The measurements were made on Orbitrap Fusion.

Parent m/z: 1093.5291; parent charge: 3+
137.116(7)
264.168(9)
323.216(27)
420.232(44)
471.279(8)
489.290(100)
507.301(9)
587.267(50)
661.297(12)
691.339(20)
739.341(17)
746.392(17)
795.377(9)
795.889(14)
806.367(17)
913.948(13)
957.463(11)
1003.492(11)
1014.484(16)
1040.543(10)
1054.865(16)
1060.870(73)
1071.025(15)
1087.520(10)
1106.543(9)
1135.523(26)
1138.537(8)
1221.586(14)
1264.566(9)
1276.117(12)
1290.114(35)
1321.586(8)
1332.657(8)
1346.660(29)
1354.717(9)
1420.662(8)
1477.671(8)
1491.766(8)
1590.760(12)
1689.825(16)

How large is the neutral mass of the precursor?
From (m/z − 1.00728) × 3 we get 3277.565 Da.

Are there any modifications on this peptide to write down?
Yes. To be listed: a heavy SILAC label on R1, phosphorylation on S27 and a heavy SILAC label on K30.

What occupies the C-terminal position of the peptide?
Lysine, written K.

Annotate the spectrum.
y1-H2O (137.116) | b2 (264.168) | y3 (323.216) | y5-H3PO4 (489.290) | y5 (587.267) | b12²⁺ (661.297) | b6 (691.339) | b14²⁺ (739.341) | y14-H3PO4²⁺ (746.392) | y14²⁺ (795.377) | b15²⁺ (795.889) | b7 (806.367) | b17²⁺ (913.948) | b18²⁺ (957.463) | b19²⁺ (1014.484) | precursor-H3PO4³⁺ (1060.870) | b20²⁺ (1071.025) | precursor-H2O³⁺ (1087.520) | b21²⁺ (1106.543) | b10 (1135.523) | y10 (1138.537) | b23²⁺ (1221.586) | b11 (1264.566) | b24²⁺ (1290.114) | b12 (1321.586) | b25²⁺ (1346.660) | y13-H3PO4 (1354.717) | b13 (1420.662) | b14 (1477.671) | y14-H3PO4 (1491.766) | b15 (1590.760) | b16 (1689.825)

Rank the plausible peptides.
R[+10.0083]PTPNDDTLDEGVGLVHSNIATEHIPS[+79.9663]PAK[+8.0142]
Reliability: fairly confident, 95%
Close rivals: none

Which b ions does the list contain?
b2, b6, b7, b10, b11, b12, b13, b14, b15, b16, b17, b18, b19, b20, b21, b23, b24 and b25.

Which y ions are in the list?
y3, y5, y10 and y14.

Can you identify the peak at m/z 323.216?
m/z 323.216 is due to y3, that is, the last 3 residues (PAK), charge 1+.